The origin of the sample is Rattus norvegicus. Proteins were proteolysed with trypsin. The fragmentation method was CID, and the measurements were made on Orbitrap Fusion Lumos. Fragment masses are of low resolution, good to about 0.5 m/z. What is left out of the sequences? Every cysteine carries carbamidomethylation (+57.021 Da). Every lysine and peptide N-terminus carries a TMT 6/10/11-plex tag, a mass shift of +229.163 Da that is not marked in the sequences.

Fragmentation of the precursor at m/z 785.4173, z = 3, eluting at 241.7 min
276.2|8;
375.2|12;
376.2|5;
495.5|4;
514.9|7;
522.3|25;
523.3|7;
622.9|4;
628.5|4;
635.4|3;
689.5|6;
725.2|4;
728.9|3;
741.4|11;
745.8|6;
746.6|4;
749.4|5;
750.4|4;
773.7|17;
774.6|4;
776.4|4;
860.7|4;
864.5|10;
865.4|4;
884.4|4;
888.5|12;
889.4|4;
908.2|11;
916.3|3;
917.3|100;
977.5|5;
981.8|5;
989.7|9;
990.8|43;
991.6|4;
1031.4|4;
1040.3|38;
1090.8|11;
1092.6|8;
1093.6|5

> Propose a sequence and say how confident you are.
- VVAELFTGSEDLDNIFVTR: almost certain

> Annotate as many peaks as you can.
b15(2+) (917.3), b16(2+) (990.8), b17(2+) (1040.3), y4 (522.3), b6 (888.5), y3 (375.2), b5 (741.4), b18(2+) (1090.8), b15-H2O(2+) (908.2), y7 (864.5), b7 (989.7), y9 (1092.6), y2 (276.2), y4 M+1 (523.3), b11(2+) (689.5), b12(2+) (745.8), y8 (977.5), y6 (749.4), y9 M+1 (1093.6), y7 M+1 (865.4), b4 (628.5), b6 M+1 (889.4), b10-H2O(2+) (622.9), y5 (635.4)